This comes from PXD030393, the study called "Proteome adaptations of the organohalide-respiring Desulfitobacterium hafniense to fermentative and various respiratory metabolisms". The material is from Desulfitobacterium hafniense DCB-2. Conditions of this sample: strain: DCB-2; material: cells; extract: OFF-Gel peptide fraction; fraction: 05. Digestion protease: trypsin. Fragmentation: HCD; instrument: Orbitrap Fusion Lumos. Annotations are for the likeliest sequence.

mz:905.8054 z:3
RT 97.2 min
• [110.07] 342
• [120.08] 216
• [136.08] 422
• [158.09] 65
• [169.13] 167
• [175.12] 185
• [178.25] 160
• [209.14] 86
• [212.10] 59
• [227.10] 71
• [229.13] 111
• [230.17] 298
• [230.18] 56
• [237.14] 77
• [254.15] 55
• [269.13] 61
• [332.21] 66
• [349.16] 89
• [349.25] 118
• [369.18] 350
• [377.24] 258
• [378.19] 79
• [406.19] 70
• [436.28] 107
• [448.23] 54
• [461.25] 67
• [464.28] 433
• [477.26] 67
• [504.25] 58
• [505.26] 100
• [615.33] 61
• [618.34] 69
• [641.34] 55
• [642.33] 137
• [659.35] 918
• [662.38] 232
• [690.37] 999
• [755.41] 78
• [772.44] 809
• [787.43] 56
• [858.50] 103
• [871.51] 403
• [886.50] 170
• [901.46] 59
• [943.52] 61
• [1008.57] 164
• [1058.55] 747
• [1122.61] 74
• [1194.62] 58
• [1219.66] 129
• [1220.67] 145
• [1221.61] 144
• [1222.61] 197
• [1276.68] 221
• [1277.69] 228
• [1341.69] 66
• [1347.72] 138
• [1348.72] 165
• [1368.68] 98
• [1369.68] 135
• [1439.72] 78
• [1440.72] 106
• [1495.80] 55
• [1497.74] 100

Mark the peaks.
b4 = 690.37; y7 = 659.35; y8 = 772.44; b8 = 1058.55; b2 = 464.28; imm(Y) = 136.08; y9 = 871.51; int(PVGD) = 369.18; imm(H) = 110.07; intact tag = 230.17; b1 = 377.24; a4 = 662.38; y13 M+1 = 1277.69; y13 = 1276.68; imm(F) = 120.08; b9 M+1 = 1222.61; y1 = 175.12; b6 = 886.50; y14 M+1 = 1348.72; y10 = 1008.57; y12 M+1 = 1220.67; b9 = 1221.61; y14 = 1347.72; y7-NH3 = 642.33; b10 M+1 = 1369.68; y12 = 1219.66; a1 = 349.25; y2-NH3 = 229.13; a2 = 436.28; b11 M+1 = 1440.72; a6 = 858.50; b10 = 1368.68; int(PNH) = 349.16; int(HV-CO) = 209.14; b11 = 1439.72; y8-NH3 = 755.41; int(HV) = 237.14; y11 = 1122.61; int(PE) = 227.10; int(GPNH) = 406.19; y5 = 461.25; y1-NH3 = 158.09; int(GPN) = 269.13; b7 = 943.52; int(PN) = 212.10; b5 = 787.43; int(PVG) = 254.15; y7-H2O = 641.34; int(PNHV) = 448.23

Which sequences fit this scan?
[+229.1629]-FSPEPVGDYFAGPNHVLPTGGTAR
Probability correct: 99%

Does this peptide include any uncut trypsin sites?
It has none.

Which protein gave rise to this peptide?
Histidinol dehydrogenase (hisD, B8FP19), residues 350 to 373.